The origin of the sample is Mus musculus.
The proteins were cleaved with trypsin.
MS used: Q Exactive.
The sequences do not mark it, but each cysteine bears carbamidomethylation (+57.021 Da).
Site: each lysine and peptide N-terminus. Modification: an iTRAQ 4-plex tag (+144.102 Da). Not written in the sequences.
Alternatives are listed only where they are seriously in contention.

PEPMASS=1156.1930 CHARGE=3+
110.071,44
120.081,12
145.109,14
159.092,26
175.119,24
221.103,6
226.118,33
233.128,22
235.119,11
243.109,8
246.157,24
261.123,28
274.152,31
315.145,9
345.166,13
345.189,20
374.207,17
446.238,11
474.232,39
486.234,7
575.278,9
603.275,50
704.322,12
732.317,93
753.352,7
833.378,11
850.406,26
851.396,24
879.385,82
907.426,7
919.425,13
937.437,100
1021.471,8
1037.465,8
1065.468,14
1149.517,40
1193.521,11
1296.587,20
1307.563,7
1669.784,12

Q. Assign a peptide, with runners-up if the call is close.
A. EAEEEFWQNQHPQPYIFPDSPGGTSFER 0.99

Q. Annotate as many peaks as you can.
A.
* 937.44 = y9
* 732.32 = b5
* 879.39 = b6
* 603.28 = b4
* 110.07 = immonium H
* 1149.52 = y11
* 474.23 = b3
* 226.12 = y3++
* 274.15 = b1
* 261.12 = y4-NH3++
* 850.41 = y8
* 159.09 = immonium W
* 851.40 = a6
* 246.16 = a1
* 175.12 = y1
* 345.19 = b2
* 1296.59 = y12
* 374.21 = int PYI
* 145.11 = whole tag
* 1065.47 = b7
* 919.43 = y9-H2O
* 1669.78 = y15
* 704.32 = a5
* 120.08 = immonium F
* 833.38 = y8-NH3
* 446.24 = a3
* 1193.52 = b8
* 235.12 = int HP
* 575.28 = a4
* 315.15 = int WQ
* 1037.47 = a7
* 243.11 = int QN
* 753.35 = y7
* 1307.56 = b9
* 486.23 = int PQPY

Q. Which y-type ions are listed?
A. y1, y3, y7, y8, y9, y11, y12 and y15.

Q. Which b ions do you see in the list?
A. b1, b2, b3, b4, b5, b6, b7, b8 and b9.

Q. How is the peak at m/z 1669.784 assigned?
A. The ion y15 gives the peak at m/z 1669.784; it corresponds to the last 15 residues (PYIFPDSPGGTSFER), charge 1+.

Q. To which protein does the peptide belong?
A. NADH dehydrogenase [ubiquinone] 1 beta subcomplex subunit 9 (Ndufb9, Q9CQJ8), residues 66 to 93.